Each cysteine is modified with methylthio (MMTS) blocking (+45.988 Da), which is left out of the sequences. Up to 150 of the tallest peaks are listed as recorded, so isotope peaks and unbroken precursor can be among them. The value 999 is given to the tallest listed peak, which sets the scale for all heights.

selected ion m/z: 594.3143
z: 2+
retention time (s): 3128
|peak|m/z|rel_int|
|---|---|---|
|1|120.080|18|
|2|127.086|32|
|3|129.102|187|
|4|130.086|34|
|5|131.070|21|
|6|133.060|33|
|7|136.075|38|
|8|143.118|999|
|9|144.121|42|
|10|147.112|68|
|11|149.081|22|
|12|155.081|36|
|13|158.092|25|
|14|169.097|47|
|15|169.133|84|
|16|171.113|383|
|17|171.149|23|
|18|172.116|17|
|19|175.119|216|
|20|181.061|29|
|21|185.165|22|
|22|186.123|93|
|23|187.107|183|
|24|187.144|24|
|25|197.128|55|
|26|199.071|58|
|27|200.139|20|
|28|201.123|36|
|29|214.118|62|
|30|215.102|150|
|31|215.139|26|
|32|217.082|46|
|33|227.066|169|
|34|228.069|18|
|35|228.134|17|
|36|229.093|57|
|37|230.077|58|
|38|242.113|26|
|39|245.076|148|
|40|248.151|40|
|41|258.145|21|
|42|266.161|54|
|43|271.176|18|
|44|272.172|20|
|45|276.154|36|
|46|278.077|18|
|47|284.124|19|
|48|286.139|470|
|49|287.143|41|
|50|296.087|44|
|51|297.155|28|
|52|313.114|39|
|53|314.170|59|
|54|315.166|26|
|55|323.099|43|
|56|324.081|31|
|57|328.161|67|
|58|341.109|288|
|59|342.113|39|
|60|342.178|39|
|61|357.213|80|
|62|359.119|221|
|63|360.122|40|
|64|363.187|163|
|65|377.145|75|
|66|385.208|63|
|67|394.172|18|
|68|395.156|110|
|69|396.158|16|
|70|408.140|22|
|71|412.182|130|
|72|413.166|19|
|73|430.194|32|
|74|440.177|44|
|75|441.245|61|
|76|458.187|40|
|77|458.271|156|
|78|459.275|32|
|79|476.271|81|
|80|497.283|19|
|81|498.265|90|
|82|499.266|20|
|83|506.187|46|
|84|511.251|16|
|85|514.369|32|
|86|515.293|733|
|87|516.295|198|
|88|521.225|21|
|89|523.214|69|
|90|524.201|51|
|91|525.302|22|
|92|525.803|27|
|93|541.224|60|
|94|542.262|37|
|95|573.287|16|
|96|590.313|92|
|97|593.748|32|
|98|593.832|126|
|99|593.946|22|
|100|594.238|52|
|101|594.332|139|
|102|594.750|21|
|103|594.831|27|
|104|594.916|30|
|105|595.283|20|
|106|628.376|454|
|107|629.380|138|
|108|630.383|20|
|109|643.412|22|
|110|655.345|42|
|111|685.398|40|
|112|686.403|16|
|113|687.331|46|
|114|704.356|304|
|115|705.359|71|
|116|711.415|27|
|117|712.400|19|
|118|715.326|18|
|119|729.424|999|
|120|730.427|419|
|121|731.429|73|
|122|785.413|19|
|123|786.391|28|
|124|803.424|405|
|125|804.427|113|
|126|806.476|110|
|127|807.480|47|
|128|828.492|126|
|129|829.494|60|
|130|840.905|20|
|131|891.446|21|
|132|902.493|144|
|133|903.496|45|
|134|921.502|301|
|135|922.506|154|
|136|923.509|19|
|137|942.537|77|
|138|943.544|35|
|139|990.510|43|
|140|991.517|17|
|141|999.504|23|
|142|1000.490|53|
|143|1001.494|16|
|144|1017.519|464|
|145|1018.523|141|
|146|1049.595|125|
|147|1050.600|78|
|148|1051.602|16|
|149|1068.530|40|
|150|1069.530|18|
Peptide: AVDVVNNLSEK
Match probability: 99%
Close rivals: none close
Modified residues: none | Error: -4.5 ppm | Explained intensity: 35% | Cleavages seen: 9 of 10 | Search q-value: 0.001 | Precursor neutral mass: 1186.614 Da
Peaks accounted for:
m/z 129.102: y_1-H2O
m/z 130.086: y_1-NH3
m/z 143.118: a_2
m/z 144.121: a_2+i
m/z 147.112: y_1
m/z 171.113: b_2
m/z 172.116: b_2+i
m/z 258.145: a_3
m/z 276.154: y_2
m/z 286.139: b_3
m/z 287.143: b_3+i
m/z 297.155: int NLS-H2O
m/z 314.170: int VDV
m/z 315.166: int NLS
m/z 328.161: int VNN
m/z 342.178: int NNL
m/z 357.213: a_4
m/z 363.187: y_3
m/z 385.208: b_4
m/z 441.245: int VNNL
m/z 476.271: y_4
m/z 573.287: y_5-NH3
m/z 590.313: y_5
m/z 687.331: y_6-NH3
m/z 704.356: y_6
m/z 705.359: y_6+i
m/z 785.413: y_7-H2O
m/z 786.391: y_7-NH3
m/z 803.424: y_7
m/z 804.427: y_7+i
m/z 902.493: y_8
m/z 903.496: y_8+i
m/z 999.504: y_9-H2O
m/z 1000.490: y_9-NH3
m/z 1001.494: y_9-NH3+i
m/z 1017.519: y_9
m/z 1018.523: y_9+i

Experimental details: The sample was taken from Marchantia polymorpha. The enzyme used for digestion was trypsin. Setup: Orbitrap Exploris 480, HCD.